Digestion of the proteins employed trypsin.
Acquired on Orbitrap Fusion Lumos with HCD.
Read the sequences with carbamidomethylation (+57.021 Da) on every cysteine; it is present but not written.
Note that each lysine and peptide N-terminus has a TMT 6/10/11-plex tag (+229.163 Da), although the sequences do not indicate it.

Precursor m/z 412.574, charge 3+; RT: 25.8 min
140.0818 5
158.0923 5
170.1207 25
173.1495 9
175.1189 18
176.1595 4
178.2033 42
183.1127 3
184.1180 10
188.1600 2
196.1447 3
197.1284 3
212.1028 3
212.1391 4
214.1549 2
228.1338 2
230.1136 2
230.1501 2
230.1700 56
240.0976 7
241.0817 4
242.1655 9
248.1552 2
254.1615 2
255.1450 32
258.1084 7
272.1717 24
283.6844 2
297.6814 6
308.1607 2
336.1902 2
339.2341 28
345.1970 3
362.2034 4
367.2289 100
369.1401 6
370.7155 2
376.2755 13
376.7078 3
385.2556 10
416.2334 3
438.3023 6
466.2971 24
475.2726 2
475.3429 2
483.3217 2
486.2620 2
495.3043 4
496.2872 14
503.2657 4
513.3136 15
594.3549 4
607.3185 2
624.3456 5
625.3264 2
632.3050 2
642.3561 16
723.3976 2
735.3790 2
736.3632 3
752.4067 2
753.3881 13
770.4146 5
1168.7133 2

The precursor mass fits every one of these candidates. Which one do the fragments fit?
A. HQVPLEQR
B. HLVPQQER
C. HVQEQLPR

The answer is C, HVQEQLPR.

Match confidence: 99%
Assignments:
* 175.1189 = y1 +R
* 272.1717 = y2 +P
* 385.2556 = y3 +L
* 513.3136 = y4 +Q
* 642.3561 = y5 +E
* 770.4146 = y6 +Q
* 367.2289 = b1 +H
* 184.1180 = b1++
* 466.2971 = b2 +V
* 594.3549 = b3 +Q
* 297.6814 = b3++
* 723.3976 = b4 +E
* 362.2034 = b4++
* 158.0923 = y1-NH3
* 254.1615 = y2-H2O
* 255.1450 = y2-NH3
* 495.3043 = y4-H2O
* 496.2872 = y4-NH3
* 624.3456 = y5-H2O
* 625.3264 = y5-NH3
* 752.4067 = y6-H2O
* 753.3881 = y6-NH3
* 376.7078 = y6-H2O++
* 339.2341 = a1
* 438.3023 = a2
* 228.1338 = internal VQ
* 230.1136 = internal QE-CO
* 240.0976 = internal QE-H2O
* 258.1084 = internal QE
* 230.1700 = tag ion